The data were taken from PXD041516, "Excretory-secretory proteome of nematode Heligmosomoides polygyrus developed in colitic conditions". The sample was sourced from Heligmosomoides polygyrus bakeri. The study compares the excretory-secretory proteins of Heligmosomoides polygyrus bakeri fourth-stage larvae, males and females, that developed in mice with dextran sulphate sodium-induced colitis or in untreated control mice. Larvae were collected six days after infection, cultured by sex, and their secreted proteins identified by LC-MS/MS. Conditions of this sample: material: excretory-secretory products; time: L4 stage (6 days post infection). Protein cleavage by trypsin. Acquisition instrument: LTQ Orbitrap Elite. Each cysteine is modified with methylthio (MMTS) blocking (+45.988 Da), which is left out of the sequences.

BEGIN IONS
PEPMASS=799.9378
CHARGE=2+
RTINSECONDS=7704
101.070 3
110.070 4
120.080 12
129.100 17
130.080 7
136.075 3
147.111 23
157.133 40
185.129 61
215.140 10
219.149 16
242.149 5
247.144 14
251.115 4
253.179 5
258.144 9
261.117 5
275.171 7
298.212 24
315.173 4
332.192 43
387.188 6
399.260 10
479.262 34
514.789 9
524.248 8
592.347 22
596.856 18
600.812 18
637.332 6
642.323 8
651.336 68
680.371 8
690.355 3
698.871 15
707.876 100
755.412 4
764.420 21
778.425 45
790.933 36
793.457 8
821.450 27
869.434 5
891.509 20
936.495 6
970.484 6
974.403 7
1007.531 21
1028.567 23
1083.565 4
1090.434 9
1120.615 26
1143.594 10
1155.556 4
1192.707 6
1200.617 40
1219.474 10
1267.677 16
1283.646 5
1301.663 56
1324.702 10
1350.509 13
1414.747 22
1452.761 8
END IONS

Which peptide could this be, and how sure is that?
ALLTGDHIWLFGQK
Confidence: 99%
Competing matches: none

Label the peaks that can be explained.
Q immonium: 101.07
H immonium: 110.07
F immonium: 120.08
y1: 147.11
a2: 157.13
b2: 185.13
int(LT): 215.14
y2-NH3: 258.14
y2: 275.17
b3: 298.21
y3: 332.19
int(LTGD): 387.19
b4: 399.26
y4: 479.26
y8++: 514.79
y5: 592.35
y10++: 600.81
y11++: 651.34
b7-H2O: 690.36
y12-H2O++: 698.87
y12++: 707.88
y13-H2O++: 755.41
y13++: 764.42
y6: 778.43
p-H2O++: 790.93
a8: 793.46
b8: 821.45
y7: 891.51
b9: 1007.53
y8: 1028.57
b10: 1120.62
y9: 1143.59
y10: 1200.62
b11: 1267.68
y11-H2O: 1283.65
y11: 1301.66
b12: 1324.70
y12: 1414.75
b13: 1452.76

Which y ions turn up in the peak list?
y1, y2, y3, y4, y5, y6, y7, y8, y9, y10, y11, y12 and y13.